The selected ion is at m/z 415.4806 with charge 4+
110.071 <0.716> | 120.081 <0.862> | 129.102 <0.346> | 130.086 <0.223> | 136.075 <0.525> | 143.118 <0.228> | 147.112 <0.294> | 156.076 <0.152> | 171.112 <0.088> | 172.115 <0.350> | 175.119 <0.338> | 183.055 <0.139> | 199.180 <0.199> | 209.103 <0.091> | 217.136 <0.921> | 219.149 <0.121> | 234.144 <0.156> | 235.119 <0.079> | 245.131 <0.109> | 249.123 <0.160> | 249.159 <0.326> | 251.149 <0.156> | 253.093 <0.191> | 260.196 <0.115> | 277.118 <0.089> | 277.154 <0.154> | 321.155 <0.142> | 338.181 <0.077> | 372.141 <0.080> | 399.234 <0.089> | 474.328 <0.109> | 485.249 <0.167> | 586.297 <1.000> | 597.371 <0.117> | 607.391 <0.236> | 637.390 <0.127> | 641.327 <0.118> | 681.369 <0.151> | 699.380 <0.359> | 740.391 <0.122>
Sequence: VAHDHIFEIHLLSK
Confidence: highly likely, 90%
Precursor error: -0.4 ppm
Residues whose order the peaks leave open: V1-A2, H3-I9, H10-L12
Identified fragments: 120.081 -> immonium F, 110.071 -> immonium H, 129.102 -> y1-H2O, 147.112 -> y1, 143.118 -> a2, 130.086 -> y1-NH3, 234.144 -> y2, 597.371 -> y5, 171.112 -> b2

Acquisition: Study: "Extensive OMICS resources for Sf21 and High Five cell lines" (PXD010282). The study's record names Spodoptera frugiperda and Trichoplusia ni. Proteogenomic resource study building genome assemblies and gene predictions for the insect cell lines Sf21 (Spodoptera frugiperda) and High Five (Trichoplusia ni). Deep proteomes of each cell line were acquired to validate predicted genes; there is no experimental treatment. Experimental condition: strain: Sf21; material: cells; extract: tryptic peptides, high pH reversed-phase prefractionated; method: MaxQuant Andromeda peak list, HCD FTMS. Cleavage enzyme: trypsin. Fragment m/z values are singly charged equivalents where a charge could be assigned, and as recorded otherwise.